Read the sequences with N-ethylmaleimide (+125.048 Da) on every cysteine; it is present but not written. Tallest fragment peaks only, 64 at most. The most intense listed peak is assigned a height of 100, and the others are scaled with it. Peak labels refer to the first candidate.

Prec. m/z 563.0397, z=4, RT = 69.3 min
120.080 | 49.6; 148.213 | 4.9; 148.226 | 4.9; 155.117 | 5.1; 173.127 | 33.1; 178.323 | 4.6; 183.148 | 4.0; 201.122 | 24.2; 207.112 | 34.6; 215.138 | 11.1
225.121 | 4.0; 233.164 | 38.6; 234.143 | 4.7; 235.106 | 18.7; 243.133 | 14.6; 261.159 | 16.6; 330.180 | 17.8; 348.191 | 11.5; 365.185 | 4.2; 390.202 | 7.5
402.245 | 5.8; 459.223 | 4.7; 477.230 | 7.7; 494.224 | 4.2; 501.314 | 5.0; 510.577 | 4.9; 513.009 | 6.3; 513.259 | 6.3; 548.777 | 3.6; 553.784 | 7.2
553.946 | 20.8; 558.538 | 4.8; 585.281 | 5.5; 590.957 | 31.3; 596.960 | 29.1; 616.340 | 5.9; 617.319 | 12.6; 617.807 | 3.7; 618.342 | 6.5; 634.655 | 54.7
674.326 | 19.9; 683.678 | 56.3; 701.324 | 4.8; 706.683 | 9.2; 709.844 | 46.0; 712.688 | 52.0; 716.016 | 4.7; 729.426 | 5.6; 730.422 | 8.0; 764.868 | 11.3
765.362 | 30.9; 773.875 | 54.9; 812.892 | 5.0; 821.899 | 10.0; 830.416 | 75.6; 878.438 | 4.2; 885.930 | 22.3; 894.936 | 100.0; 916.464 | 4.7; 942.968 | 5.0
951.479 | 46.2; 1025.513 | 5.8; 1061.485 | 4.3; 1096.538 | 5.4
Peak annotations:
- 120.08: immonium F
- 173.13: a(2)+
- 201.12: b(2)+
- 207.11: int. SF-CO
- 215.14: int. LE-CO
- 225.12: int. LE-H2O
- 233.16: int. FL-CO
- 234.14: y(2)+
- 235.11: int. SF
- 243.13: int. LE
- 261.16: int. FL
- 330.18: b(3)-H2O+
- 348.19: b(3)+
- 365.19: y(3)+
- 390.20: int. FLE
- 477.23: int. SFLE
- 494.22: y(4)+
- 513.01: y(17)++++
- 513.26: y(8)++
- 548.78: y(9)++
- 553.95: y(14)+++
- 558.54: p-H2O++++
- 596.96: y(15)+++
- 634.66: y(16)+++
- 674.33: y(11)++
- 683.68: y(17)+++
- 701.32: y(12)-NH3++
- 709.84: y(12)++
- 712.69: y(18)+++
- 764.87: y(13)-H2O++
- 773.88: y(13)++
- 821.90: y(14)-NH3++
- 830.42: y(14)++
- 878.44: y(7)+
- 885.93: y(15)-H2O++
- 894.94: y(15)++
- 951.48: y(16)++
- 1025.51: y(8)+
- 1096.54: y(9)+
Leading candidate: LSFLELQANHAFIRDEMSK
Estimated confidence: 0.99
Modifications: none
Elemental formula: C100H157N27O30S
Monoisotopic mass: 2248.1310 Da
Matched intensity: 83%
Cleavages seen: 14 of 18
Neutral mass: 2248.130 Da

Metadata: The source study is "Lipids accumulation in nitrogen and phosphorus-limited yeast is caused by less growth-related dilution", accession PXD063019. The study's record names Yarrowia lipolytica and Rhodotorula toruloides. Conditions of this sample: strain: IFO0880; material: cells; method: label-free data-dependent acquisition, Orbitrap Fusion Lumos. Proteolysis was carried out with trypsin. Precursor fragmentation: HCD.